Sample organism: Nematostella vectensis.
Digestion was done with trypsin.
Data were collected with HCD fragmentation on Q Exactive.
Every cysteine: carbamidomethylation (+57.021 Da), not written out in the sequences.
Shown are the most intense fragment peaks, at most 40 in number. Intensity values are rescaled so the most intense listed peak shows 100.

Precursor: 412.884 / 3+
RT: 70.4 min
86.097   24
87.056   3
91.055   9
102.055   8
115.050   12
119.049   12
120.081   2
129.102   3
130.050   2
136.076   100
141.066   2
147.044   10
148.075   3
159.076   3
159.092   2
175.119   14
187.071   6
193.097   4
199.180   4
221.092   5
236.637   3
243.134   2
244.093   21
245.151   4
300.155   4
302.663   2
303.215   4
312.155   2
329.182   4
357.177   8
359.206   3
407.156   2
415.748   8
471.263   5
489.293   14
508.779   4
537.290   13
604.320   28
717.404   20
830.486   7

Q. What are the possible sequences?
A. YGGELIDWKR - 0.99

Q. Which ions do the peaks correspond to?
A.
175.12	y1+ +R
303.22	y2+ +K
489.29	y3+ +W
245.15	y3++
604.32	y4+ +D
302.66	y4++
717.40	y5+ +I
359.21	y5++
830.49	y6+ +L
415.75	y6++
508.78	y8++ +GE
537.29	y9++ +G
221.09	b2+ +YG
407.16	b4+ +GE
236.64	y3-NH3++
471.26	y7-H2O++
193.10	a2+
87.06	internal GG-CO
115.05	internal GG
159.08	internal GE-CO
187.07	internal GE
243.13	internal EL
244.09	internal GGE
300.16	internal GEL
357.18	internal GGEL
86.10	L/I immonium
102.06	E immonium
136.08	Y immonium
159.09	W immonium

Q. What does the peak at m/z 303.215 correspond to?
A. That peak, m/z 303.215, is y2+: the last 2 residues (KR), charge 1+.

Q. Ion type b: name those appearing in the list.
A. b2 and b4.

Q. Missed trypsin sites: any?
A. 1 missed: after K9.

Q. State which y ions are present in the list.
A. y1, y2, y3, y4, y5, y6, y8 and y9.